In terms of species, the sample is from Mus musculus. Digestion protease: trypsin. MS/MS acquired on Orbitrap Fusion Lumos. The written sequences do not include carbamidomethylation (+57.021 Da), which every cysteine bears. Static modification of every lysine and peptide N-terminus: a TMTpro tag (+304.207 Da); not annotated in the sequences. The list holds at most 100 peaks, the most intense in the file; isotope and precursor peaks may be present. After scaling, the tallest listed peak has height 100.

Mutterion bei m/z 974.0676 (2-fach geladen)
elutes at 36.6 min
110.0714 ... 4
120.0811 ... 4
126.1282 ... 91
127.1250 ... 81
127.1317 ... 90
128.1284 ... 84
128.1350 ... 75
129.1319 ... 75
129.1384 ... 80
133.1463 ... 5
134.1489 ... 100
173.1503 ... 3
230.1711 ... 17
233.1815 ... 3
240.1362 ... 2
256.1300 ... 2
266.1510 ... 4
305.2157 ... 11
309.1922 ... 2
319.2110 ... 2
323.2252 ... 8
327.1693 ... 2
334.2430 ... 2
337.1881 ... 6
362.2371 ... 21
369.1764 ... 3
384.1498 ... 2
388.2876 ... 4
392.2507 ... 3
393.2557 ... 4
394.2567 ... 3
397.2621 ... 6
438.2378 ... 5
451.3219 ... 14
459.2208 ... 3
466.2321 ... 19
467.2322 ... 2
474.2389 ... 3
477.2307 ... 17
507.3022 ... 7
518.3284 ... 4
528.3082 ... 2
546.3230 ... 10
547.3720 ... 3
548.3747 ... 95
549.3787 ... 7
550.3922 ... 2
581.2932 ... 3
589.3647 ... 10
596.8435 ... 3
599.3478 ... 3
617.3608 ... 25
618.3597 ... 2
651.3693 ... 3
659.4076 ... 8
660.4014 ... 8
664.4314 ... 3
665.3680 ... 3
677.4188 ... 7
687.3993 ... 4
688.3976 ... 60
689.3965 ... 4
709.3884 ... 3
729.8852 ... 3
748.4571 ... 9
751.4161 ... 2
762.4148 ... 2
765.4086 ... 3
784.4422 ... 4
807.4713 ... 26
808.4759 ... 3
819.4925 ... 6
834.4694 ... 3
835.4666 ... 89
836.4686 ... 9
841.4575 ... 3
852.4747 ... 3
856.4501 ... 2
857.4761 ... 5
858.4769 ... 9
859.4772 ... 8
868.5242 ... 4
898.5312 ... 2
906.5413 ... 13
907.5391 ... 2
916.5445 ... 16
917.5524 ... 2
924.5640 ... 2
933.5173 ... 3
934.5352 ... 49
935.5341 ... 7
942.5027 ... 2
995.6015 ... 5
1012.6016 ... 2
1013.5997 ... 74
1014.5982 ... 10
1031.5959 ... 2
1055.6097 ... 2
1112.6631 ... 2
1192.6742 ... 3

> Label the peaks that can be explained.
451.32 (y1 +K), 548.37 (y2 +P), 677.42 (y3 +E), 748.46 (y4 +A), 819.49 (y5 +A), 916.54 (y6 +P), 1013.60 (y7 +P), 507.30 (y7^2+), 1112.66 (y8 +V), 362.24 (b1 +G), 546.32 (b3 +PS), 617.36 (b4 +A), 688.40 (b5 +A), 835.47 (b6 +F), 934.54 (b7 +V), 1031.60 (b8 +P), 659.41 (y3-H2O), 898.53 (y6-H2O), 784.44 (y13-H2O^2+), 528.31 (b3-H2O), 599.35 (b4-H2O), 334.24 (a1), 518.33 (a3), 589.36 (a4), 660.40 (a5), 807.47 (a6), 906.54 (a7), 240.14 (int PAA), 256.13 (int PSA), 266.15 (int PPA), 327.17 (int PSAA), 337.19 (int PPAA), 369.18 (int PAAE), 466.23 (int PPAAE), 474.24 (int PSAAF), 120.08 (immonium F), 305.22 (tag ion), 126.13 (tag reporter), 127.13 (tag reporter), 127.13 (tag reporter), 128.13 (tag reporter), 128.14 (tag reporter), 129.13 (tag reporter), 129.14 (tag reporter), 133.15 (tag reporter), 134.15 (tag reporter), 467.23 (int PPAAE M+1), 549.38 (y2 M+1), 618.36 (b4 M+1), 689.40 (b5 M+1), 808.48 (a6 M+1), 836.47 (b6 M+1), 907.54 (a7 M+1), 917.55 (y6 M+1), 935.53 (b7 M+1), 1014.60 (y7 M+1)

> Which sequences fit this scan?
{"GPSAAFVPPAAEPK": "almost certain"}

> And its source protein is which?
Proto-oncogene tyrosine-protein kinase Src (Src, P05480), residues 48 to 61.